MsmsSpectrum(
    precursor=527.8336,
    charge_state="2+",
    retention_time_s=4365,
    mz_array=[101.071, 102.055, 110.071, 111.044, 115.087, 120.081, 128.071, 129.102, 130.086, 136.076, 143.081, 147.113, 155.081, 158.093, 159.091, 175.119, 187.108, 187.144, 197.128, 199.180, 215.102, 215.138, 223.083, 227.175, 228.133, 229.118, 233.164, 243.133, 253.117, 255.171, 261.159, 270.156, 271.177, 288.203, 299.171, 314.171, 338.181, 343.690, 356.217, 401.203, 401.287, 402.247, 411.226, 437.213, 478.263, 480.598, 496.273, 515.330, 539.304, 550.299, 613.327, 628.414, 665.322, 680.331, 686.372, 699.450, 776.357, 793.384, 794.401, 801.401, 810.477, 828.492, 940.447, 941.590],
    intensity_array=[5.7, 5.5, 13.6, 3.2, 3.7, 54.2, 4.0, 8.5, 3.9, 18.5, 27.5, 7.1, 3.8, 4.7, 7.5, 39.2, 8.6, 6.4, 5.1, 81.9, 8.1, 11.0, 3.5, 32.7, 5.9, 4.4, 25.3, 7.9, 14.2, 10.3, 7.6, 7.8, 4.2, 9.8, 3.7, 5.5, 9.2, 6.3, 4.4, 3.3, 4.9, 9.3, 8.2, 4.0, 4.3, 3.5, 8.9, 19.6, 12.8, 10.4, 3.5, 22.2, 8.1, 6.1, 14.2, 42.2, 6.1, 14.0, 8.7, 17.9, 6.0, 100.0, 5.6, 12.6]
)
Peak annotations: 175.119 y1 | 288.203 y2 | 401.287 y3 | 515.330 y4 | 628.414 y5 | 699.450 y6 | 828.492 y7 | 227.175 b2 | 356.217 b3 | 158.093 y1-NH3 | 271.177 y2-NH3 | 810.477 y7-H2O | 199.180 a2 | 215.138 int LE-CO | 228.133 int LN | 243.133 int LE | 299.171 int ALN | 314.171 int LEA | 102.055 immonium E
Assignment: LLEALNIIR (prob. 0.99)
Formula: C48H87N13O13; Monoisotopic mass: 1053.6546 Da; Order not fixed by the main ion series: none

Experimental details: Organism(s): Drosophila melanogaster. The proteins underwent trypsin digestion. Instrument: Q Exactive (fragmentation by HCD).